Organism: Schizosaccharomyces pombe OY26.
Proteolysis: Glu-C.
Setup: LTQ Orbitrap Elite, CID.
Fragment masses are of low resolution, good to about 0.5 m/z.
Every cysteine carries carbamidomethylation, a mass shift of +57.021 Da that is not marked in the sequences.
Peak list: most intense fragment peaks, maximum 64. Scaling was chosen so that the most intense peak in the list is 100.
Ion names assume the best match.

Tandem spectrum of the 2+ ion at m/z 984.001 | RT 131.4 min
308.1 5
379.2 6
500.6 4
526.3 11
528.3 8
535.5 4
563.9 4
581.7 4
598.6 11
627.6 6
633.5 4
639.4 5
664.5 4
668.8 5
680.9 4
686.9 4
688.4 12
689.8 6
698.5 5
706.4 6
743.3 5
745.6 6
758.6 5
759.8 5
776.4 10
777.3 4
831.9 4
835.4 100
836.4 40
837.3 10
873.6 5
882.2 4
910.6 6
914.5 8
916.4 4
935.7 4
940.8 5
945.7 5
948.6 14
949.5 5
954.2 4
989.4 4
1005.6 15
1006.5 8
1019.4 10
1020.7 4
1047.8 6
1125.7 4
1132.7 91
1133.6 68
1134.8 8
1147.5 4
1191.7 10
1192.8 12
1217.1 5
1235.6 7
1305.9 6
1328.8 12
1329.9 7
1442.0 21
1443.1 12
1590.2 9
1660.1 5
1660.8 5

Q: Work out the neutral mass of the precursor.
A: The calculation (m/z − 1.00728) × 2 returns 1965.987 Da.

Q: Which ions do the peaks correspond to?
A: 308.1 y2, 379.2 y3, 526.3 y4, 639.4 y5, 835.4 y7, 948.6 y8, 1005.6 y9, 1191.7 y10, 776.4 b7, 1019.4 b9, 1132.7 b10, 1328.8 b12, 1442.0 b13, 1660.1 b15, 777.3 b7 isotope, 836.4 y7 isotope, 949.5 y8 isotope, 1006.5 y9 isotope, 1133.6 b10 isotope, 1329.9 b12 isotope, 1443.1 b13 isotope

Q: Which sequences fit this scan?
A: AFNMAKLWGLPVIFACE (99%)

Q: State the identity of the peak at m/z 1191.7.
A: The peak at m/z 1191.7 comes from y10, that is, the last 10 residues (WGLPVIFACE), charge 1+.

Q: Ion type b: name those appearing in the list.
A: b7, b9, b10, b12, b13 and b15.